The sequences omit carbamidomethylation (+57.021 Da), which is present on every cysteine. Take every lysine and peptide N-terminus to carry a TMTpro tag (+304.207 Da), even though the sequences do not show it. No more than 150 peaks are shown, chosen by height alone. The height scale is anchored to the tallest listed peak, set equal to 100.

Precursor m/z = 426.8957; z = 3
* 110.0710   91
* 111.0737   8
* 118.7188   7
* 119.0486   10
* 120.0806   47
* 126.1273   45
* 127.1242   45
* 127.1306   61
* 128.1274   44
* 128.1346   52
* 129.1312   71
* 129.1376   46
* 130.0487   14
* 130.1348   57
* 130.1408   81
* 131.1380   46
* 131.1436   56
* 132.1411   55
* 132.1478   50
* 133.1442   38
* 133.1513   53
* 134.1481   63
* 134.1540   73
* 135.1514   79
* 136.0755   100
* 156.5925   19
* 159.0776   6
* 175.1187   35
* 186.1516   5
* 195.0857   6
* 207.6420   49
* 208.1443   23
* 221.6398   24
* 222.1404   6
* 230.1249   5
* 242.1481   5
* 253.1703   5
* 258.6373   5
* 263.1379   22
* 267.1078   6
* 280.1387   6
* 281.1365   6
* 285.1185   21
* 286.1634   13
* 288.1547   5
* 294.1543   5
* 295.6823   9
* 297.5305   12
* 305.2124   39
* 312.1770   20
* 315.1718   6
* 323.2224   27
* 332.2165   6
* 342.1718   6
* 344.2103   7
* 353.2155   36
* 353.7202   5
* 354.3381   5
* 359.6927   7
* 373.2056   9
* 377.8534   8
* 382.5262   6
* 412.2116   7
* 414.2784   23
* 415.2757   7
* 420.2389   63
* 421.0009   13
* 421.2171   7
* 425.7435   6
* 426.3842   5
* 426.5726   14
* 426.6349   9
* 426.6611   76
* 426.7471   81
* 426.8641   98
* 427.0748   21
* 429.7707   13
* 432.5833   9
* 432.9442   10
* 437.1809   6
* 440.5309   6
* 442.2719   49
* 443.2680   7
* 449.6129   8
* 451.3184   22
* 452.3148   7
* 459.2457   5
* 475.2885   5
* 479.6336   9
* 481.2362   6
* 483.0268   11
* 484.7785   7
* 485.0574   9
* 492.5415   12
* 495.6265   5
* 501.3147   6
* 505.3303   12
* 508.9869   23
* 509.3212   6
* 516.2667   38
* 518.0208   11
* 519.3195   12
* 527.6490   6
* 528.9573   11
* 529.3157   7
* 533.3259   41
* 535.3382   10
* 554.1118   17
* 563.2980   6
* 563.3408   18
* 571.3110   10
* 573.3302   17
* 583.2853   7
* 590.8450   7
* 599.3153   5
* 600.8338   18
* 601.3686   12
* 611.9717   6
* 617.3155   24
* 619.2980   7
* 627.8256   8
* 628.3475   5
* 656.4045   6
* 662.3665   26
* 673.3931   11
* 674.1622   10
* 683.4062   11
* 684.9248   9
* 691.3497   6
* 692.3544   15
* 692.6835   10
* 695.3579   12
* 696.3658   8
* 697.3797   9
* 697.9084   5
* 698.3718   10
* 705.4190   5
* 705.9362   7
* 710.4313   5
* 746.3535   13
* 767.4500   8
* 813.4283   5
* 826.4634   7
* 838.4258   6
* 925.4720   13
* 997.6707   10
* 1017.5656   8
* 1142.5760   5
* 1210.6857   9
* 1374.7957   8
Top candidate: DIETGFHR (prob. 0.98)
Modified residues: only the fixed ones; Molecular formula: C50[13C]7H88N14[15N]2O17; Calculated mass: 1277.6689 Da; Intensity explained: 50%; Protein match: Protein SGT1 homolog (SUGT1, Q9Y2Z0); Location: 109-116; Observed mass: 1277.665 Da; Order taken from the database: none
Peaks accounted for: 110.07 is immonium H, 111.07 is immonium H iso1, 120.08 is immonium F, 126.13 is reporter ion, 127.12 is reporter ion, 127.13 is reporter ion, 128.13 is reporter ion, 128.13 is reporter ion, 129.13 is reporter ion, 129.14 is reporter ion, 130.13 is reporter ion, 130.14 is reporter ion, 131.14 is reporter ion, 131.14 is reporter ion, 132.14 is reporter ion, 132.15 is reporter ion, 133.14 is reporter ion, 133.15 is reporter ion, 134.15 is reporter ion, 134.15 is reporter ion, 135.15 is reporter ion, 156.59 is y(2)²⁺, 175.12 is y(1), 230.12 is y(3)²⁺, 258.64 is y(4)²⁺, 305.21 is intact tag, 312.18 is y(2), 420.24 is b(1), 421.22 is parent-NH3³⁺, 459.25 is y(3), 505.33 is a(2), 516.27 is y(4), 533.33 is b(2), 617.32 is y(5), 662.37 is b(3), 746.35 is y(6)

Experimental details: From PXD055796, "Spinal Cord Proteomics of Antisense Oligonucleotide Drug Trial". The sample under study is from Homo sapiens. The sample: run type: fraction series; material: spinal cord tissue; extract: high-pH reversed-phase peptide fraction; fraction: 54. The protein sample was treated with trypsin for digestion. Instrument = Orbitrap Astral; fragmentation = HCD.